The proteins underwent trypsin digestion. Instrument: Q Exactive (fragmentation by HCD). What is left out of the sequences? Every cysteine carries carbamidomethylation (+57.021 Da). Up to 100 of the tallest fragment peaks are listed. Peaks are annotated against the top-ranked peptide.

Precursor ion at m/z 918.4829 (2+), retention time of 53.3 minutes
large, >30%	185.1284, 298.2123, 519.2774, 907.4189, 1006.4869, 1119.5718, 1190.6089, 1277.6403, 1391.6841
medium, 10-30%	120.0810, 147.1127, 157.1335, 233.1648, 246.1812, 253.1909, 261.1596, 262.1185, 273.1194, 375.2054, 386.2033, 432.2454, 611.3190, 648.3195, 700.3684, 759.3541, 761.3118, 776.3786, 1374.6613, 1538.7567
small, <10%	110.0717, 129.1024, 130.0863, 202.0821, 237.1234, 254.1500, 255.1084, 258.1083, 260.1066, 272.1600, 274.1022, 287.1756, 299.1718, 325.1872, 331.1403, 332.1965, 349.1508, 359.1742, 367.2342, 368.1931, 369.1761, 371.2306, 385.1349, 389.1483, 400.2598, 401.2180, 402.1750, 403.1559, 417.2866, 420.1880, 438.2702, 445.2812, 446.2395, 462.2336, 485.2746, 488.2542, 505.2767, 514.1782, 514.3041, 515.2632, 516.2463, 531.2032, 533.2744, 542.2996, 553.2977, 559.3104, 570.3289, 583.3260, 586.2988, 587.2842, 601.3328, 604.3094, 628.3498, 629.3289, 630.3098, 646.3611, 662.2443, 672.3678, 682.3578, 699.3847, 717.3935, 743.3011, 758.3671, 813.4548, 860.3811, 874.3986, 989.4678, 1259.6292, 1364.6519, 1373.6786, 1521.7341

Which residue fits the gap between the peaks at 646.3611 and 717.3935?
The difference is 71.0324, which corresponds to alanine (A), residue mass 71.0371.

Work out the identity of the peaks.
y1 (147.1127); y2 (246.1812); y4 (432.2454); y5 (519.2774); y6 (648.3195); y7 (776.3786); y8 (907.4189); y9 (1006.4869); y10 (1119.5718); y11 (1190.6089); y12 (1277.6403); y13 (1391.6841); y14 (1538.7567); b2 (185.1284); b3 (298.2123); b4 (445.2812); b6 (646.3611); b7 (717.3935); y1-H2O (129.1024); y1-NH3 (130.0863); y6-H2O (630.3098); y7-H2O (758.3671); y7-NH3 (759.3541); y9-NH3 (989.4678); y12-H2O (1259.6292); y13-H2O (1373.6786); y13-NH3 (1374.6613); y14-NH3 (1521.7341); b5-NH3 (542.2996); b6-H2O (628.3498); b6-NH3 (629.3289); b7-H2O (699.3847); b7-NH3 (700.3684); b8-NH3 (813.4548); a2 (157.1335); a4 (417.2866); int NS (202.0821); int LF-CO (233.1648); int SAI-H2O (254.1500); int NSA-H2O (255.1084); int QE (258.1083); int MQ (260.1066); int LF (261.1596); int FN (262.1185); int SAI (272.1600); int NSA (273.1194); int ESG (274.1022); int FNS-H2O (331.1403); int ALF (332.1965); int FNS (349.1508); int VMQ (359.1742); int SAIV (371.2306); int LFN (375.2054); int NSAI (386.2033); int MQE (389.1483); int FNSA (420.1880); int ALFN (446.2395); int LFNS (462.2336); immonium F (120.0810)

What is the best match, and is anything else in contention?
  LALFNSAIVMQESGEVK - 0.99

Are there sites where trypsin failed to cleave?
None.

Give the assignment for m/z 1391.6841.
m/z 1391.6841 corresponds to y13, i.e. the last 13 residues (NSAIVMQESGEVK), charge 1+.

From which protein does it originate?
Protein O-mannosyl-transferase TMTC3 (TMTC3, Q6ZXV5), residues 633 to 649.